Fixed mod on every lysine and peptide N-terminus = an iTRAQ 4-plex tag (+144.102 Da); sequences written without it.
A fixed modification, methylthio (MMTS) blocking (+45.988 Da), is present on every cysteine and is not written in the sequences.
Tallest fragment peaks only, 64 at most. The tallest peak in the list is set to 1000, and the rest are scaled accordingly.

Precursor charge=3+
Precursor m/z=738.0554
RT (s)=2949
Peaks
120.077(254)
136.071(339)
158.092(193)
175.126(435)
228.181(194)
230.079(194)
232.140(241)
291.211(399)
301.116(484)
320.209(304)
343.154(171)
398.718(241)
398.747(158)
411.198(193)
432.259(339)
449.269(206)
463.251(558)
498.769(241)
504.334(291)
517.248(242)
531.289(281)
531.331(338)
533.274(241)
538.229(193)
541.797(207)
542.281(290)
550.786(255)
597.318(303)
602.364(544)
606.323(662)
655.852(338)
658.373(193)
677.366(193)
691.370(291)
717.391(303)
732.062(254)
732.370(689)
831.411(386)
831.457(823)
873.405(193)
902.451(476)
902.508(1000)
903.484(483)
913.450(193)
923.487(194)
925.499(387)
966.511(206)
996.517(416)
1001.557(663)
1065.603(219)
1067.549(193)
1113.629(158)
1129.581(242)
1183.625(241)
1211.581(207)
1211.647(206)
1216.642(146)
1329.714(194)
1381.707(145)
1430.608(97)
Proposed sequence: SKYEEASQVANDAVGSIR
Match confidence: 0.99
Not ruled out: nothing close
Formula: C88[13C]6H154N26[15N]2O33
Calculated monoisotopic mass: 2211.1375 Da
Precursor error: +3.1 ppm
Backbone bonds with an ion: 12 of 17
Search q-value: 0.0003
Measured neutral mass: 2211.144 Da
Peak labels:
y4+	432.259
y5+	531.331
y6+	602.364
y7+	717.391
y10+	1001.557
y11+	1129.581
y12+	1216.642
b1+	232.140
b2+	504.334
b5+	925.499
b5++	463.251
b6+	996.517
b6++	498.769
b7++	542.281
b8+	1211.647
b8++	606.323
b9++	655.852
b10+	1381.707
b10++	691.370
y1-NH3+	158.092
b7-H2O++	533.274
b8-H2O++	597.318
a8+	1183.625
precursor-H2O+++	732.062
precursor-NH3+++	732.370
int. ND	230.079
int. AND	301.116

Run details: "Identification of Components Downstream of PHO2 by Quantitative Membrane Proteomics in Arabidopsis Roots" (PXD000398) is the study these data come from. Species of origin: Arabidopsis thaliana. The sample was digested using trypsin. Recorded on TripleTOF 5600.